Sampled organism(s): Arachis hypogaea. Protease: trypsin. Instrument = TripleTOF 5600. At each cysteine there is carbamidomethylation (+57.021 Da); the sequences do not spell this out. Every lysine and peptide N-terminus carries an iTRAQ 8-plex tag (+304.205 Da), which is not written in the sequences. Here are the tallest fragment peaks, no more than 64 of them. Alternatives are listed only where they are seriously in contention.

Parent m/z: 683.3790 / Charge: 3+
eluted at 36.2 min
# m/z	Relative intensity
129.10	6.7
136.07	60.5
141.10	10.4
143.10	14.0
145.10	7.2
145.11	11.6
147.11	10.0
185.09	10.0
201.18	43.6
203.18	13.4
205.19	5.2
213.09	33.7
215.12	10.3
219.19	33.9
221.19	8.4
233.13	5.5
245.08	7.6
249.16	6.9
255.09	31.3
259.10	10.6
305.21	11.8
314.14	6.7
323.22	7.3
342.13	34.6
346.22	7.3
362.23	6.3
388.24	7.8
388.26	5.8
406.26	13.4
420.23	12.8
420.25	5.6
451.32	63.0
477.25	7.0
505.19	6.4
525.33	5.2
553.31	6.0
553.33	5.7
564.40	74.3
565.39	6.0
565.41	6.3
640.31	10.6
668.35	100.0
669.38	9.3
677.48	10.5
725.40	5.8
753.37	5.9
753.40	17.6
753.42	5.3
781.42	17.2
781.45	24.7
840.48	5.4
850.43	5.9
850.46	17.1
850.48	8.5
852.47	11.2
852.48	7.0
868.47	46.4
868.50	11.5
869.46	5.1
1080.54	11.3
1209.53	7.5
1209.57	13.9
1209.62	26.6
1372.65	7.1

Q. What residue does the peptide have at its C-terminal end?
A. Lysine (K).

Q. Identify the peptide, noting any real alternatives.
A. TFDLSPQDYILK [0.90]

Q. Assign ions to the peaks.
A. {"imm. Y": 136.07, "internal SP": 185.09, "whole tag": 305.21, "b1": 406.26, "y1": 451.32, "a2": 525.33, "b2": 553.33, "y2": 564.40, "b3": 668.35, "y3": 677.48, "b4": 781.45, "b5-H2O": 850.46, "b5": 868.47}

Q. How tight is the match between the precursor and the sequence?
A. Calc. m/z 683.3890, error -14.6 ppm.